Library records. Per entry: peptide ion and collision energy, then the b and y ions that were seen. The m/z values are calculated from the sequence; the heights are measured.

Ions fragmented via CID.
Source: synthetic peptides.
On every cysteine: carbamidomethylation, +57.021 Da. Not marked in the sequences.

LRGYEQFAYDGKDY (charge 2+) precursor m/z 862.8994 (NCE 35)
270.19 (10) [b2]
416.18 (30) [y7²⁺]
425.20 (20) [y3]
447.73 (20) [b7²⁺]
482.22 (110) [y4]
483.25 (20) [b8²⁺]
490.28 (20) [b4]
553.74 (30) [y9²⁺]
597.25 (70) [y5]
619.32 (90) [b5]
622.29 (20) [b10²⁺]
650.80 (20) [b11²⁺]
699.80 (40) [y11²⁺]
714.85 (80) [b12²⁺]
728.31 (40) [y12²⁺]
747.38 (120) [b6]
760.31 (120) [y6]
772.36 (1000) [b13²⁺]
806.36 (50) [y13²⁺]
831.35 (150) [y7]
894.45 (160) [b7]
965.48 (260) [b8]
978.42 (50) [y8]
1106.48 (20) [y9]
1128.55 (280) [b9]
1235.52 (10) [y10]
1243.57 (380) [b10]
1300.60 (120) [b11]
1428.69 (20) [b12]
1455.61 (20) [y12]

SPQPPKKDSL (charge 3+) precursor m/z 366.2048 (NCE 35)
185.09 (50) [b2]
295.68 (40) [y5²⁺]
392.73 (390) [y7²⁺]
439.74 (30) [b8²⁺]
456.76 (110) [y8²⁺]
483.26 (30) [b9²⁺]
505.29 (1000) [y9²⁺]
784.46 (60) [y7]

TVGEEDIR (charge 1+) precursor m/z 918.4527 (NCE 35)
288.20 (1000) [y2]
387.19 (20) [b4]
403.23 (110) [y3]
516.23 (80) [b5]
532.27 (200) [y4]
631.26 (110) [b6]
718.34 (180) [y6]
744.34 (40) [b7]

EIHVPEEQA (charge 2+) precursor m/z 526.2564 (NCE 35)
218.11 (70) [y2]
240.13 (50) [b4²⁺]
243.13 (10) [b2]
347.16 (30) [y3]
353.18 (10) [b6²⁺]
380.19 (30) [b3]
405.19 (30) [y7²⁺]
417.70 (120) [b7²⁺]
461.74 (100) [y8²⁺]
476.20 (40) [y4]
479.26 (140) [b4]
481.73 (1000) [b8²⁺]
573.25 (120) [y5]
576.31 (10) [b5]
672.32 (30) [y6]
705.36 (90) [b6]
809.38 (30) [y7]
834.40 (170) [b7]
962.46 (20) [b8]

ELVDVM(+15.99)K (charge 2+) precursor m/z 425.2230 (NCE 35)
147.11 (77) [y1]
243.13 (38) [b2]
294.15 (192) [y2]
304.16 (192) [y5²⁺]
393.22 (192) [y3]
508.24 (1000) [y4]
607.31 (231) [y5]
703.33 (154) [b6]
720.40 (38) [y6]

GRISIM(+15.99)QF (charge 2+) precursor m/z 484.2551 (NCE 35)
166.09 (270) [y1]
214.13 (90) [b2]
294.14 (420) [y2]
327.21 (80) [b3]
337.69 (160) [b6²⁺]
401.72 (710) [b7²⁺]
414.25 (110) [b4]
441.18 (430) [y3]
455.74 (20) [y7²⁺]
527.33 (680) [b5]
554.26 (70) [y4]
641.30 (60) [y5]
674.37 (1000) [b6]
754.38 (130) [y6]
802.42 (580) [b7]

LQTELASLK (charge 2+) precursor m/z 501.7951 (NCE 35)
242.15 (360) [b2]
260.20 (10) [y2]
343.20 (40) [b3]
347.23 (60) [y3]
418.27 (50) [y4]
445.25 (60) [y8²⁺]
472.24 (20) [b4]
531.35 (50) [y5]
585.32 (10) [b5]
656.36 (30) [b6]
660.39 (100) [y6]
743.39 (50) [b7]
761.44 (1000) [y7]
889.50 (20) [y8]

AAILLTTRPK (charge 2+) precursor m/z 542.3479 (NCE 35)
244.17 (150) [y2]
256.17 (330) [b3]
358.23 (30) [y6²⁺]
369.25 (330) [b4]
400.27 (80) [y3]
414.77 (220) [y7²⁺]
469.30 (50) [b9²⁺]
471.31 (430) [y8²⁺]
482.33 (350) [b5]
501.31 (280) [y4]
506.83 (70) [y9²⁺]
583.38 (90) [b6]
602.36 (1000) [y5]
715.45 (800) [y6]
828.53 (350) [y7]
840.53 (400) [b8]
937.58 (20) [b9]
941.61 (20) [y8]

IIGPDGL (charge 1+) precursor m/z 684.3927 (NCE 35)
401.20 (170) [y4]
458.22 (1000) [y5]
496.28 (110) [b5]
553.30 (80) [b6]
571.31 (70) [y6]

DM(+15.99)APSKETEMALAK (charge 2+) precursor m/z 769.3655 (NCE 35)
218.15 (20) [y2]
263.07 (60) [b2]
331.23 (50) [y3]
334.11 (50) [b3]
402.27 (50) [y4]
503.21 (20) [b9²⁺]
510.77 (10) [y9²⁺]
533.31 (100) [y5]
554.29 (40) [y10²⁺]
568.73 (50) [b10²⁺]
602.82 (490) [y11²⁺]
604.25 (130) [b11²⁺]
638.33 (220) [y12²⁺]
646.29 (280) [b6]
660.79 (50) [b12²⁺]
662.35 (40) [y6]
696.31 (70) [b13²⁺]
711.85 (1000) [y13²⁺]
763.40 (20) [y7]
876.38 (20) [b8]
892.44 (130) [y8]
1005.42 (70) [b9]
1020.54 (40) [y9]
1107.57 (50) [y10]
1136.46 (30) [b10]
1204.62 (310) [y11]
1207.50 (100) [b11]
1275.66 (30) [y12]
1320.58 (100) [b12]
1391.62 (90) [b13]